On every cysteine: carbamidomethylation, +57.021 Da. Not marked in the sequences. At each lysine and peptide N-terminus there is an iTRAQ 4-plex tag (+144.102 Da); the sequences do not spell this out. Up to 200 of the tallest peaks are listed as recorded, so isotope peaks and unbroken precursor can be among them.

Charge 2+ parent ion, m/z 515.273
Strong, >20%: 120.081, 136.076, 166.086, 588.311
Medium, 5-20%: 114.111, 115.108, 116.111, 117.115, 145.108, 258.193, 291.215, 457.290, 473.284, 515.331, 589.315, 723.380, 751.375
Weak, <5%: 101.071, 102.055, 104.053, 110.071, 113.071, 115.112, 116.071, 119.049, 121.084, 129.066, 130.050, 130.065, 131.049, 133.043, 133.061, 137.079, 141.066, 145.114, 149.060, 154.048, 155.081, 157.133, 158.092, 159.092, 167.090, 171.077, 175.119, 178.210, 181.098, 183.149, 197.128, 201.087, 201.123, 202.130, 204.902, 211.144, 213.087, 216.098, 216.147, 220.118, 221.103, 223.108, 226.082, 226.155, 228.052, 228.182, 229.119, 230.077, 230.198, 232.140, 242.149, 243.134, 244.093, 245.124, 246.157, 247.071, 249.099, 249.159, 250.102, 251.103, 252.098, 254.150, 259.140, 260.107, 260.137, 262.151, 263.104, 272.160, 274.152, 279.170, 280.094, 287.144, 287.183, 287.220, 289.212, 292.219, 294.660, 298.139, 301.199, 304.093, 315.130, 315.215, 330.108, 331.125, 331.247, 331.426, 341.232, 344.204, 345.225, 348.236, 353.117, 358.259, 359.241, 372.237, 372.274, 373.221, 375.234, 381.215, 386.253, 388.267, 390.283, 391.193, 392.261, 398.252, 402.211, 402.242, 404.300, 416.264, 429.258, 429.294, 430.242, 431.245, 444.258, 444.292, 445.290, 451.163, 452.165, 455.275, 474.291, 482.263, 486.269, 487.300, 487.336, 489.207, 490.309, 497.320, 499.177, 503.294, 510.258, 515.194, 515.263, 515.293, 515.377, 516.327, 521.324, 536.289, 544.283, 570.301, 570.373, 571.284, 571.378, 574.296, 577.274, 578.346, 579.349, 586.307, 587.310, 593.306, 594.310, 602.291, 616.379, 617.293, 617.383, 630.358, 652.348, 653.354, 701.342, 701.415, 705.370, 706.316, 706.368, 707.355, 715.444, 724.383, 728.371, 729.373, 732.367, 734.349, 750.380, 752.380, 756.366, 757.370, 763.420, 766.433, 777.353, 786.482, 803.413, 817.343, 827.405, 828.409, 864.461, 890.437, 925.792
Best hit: ITNDYIF (confident, 98%)
PTMs: only the fixed ones | Formula: C46[13C]3H72N9[15N]O14 | Cleavages seen: 6 of 6
Identified fragments:
mz,ion
114.111,tag reporter
115.108,tag reporter
115.112,tag reporter
116.111,tag reporter
117.115,tag reporter
120.081,F immonium
121.084,F immonium M+1
136.076,Y immonium
137.079,Y immonium M+1
145.108,intact tag
166.086,y1
167.090,y1 M+1
216.098,int TN
230.077,int ND
230.198,a1
258.193,b1
279.170,y2
331.125,int TND
331.247,a2
341.232,b2-H2O
359.241,b2
445.290,a3
455.275,b3-H2O
473.284,b3
474.291,b3 M+1
570.301,b4-H2O
571.284,b4-NH3
588.311,b4
589.315,b4 M+1
723.380,a5
724.383,a5 M+1
734.349,b5-NH3
751.375,b5
752.380,b5 M+1
864.461,b6

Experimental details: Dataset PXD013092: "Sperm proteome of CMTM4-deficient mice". Source organism: Mus musculus. Proteins were cut into peptides with trypsin. Data were collected on Q Exactive.